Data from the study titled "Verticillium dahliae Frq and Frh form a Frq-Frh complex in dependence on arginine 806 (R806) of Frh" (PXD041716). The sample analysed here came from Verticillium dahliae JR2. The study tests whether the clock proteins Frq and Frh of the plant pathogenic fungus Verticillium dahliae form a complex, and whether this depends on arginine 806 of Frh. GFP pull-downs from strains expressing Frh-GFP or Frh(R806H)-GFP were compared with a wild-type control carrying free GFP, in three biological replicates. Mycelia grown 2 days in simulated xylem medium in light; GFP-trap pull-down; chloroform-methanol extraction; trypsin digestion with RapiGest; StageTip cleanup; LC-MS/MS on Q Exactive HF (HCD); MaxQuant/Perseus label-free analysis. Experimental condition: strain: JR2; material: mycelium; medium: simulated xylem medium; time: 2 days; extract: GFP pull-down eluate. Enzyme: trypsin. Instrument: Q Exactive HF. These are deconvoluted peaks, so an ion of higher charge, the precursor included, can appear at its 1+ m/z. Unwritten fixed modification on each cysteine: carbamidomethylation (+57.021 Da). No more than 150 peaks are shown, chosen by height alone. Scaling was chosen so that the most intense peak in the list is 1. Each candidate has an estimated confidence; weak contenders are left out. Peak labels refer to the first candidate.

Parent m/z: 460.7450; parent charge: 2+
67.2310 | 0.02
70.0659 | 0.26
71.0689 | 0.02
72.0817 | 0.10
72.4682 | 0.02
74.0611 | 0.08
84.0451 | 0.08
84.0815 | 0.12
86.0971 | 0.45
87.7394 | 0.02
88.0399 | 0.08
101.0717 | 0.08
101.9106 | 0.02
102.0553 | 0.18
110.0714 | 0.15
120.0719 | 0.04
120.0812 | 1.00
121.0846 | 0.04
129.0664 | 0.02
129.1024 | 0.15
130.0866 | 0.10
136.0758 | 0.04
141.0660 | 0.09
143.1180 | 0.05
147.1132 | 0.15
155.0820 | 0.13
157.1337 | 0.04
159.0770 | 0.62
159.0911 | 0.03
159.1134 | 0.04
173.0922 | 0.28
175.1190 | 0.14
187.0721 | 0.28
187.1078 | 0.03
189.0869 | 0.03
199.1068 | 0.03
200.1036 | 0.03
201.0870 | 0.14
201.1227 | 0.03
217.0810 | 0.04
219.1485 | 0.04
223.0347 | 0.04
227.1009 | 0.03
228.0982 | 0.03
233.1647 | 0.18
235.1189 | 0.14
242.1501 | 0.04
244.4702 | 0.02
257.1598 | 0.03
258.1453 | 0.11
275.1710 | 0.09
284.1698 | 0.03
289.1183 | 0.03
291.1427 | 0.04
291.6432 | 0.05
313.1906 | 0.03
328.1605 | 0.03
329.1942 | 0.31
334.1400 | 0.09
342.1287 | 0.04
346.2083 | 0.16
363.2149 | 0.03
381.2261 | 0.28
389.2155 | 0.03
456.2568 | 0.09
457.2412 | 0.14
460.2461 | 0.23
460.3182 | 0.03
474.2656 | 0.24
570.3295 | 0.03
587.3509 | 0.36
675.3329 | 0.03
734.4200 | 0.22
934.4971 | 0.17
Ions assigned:
84.0451: immonium Q-NH3
84.0815: immonium K-NH3
86.0971: immonium L/I
88.0399: a1
101.0717: immonium Q
120.0812: immonium F
121.0846: immonium F isotope
129.1024: y1-H2O
130.0866: y1-NH3
147.1132: y1
159.0770: a2
187.0721: b2
200.1036: internal-QA
242.1501: internal-LQ
257.1598: y2-H2O
258.1453: y2-NH3
275.1710: y2
328.1605: internal-QAQ
334.1400: b3
346.2083: y3
389.2155: internal-FLQ
456.2568: y4-H2O
457.2412: y4-NH3
474.2656: y4
570.3295: y5-NH3
587.3509: y5
734.4200: y6
Interpretation: DAFLQAQK
Estimated confidence: confident, 99%
PTMs: none | Elemental formula: C41H65N11O13 | Calculated mass: 919.4763 Da | Error: -1.0 ppm | Explained intensity: 56% | Cleavages seen: 6 of 7 | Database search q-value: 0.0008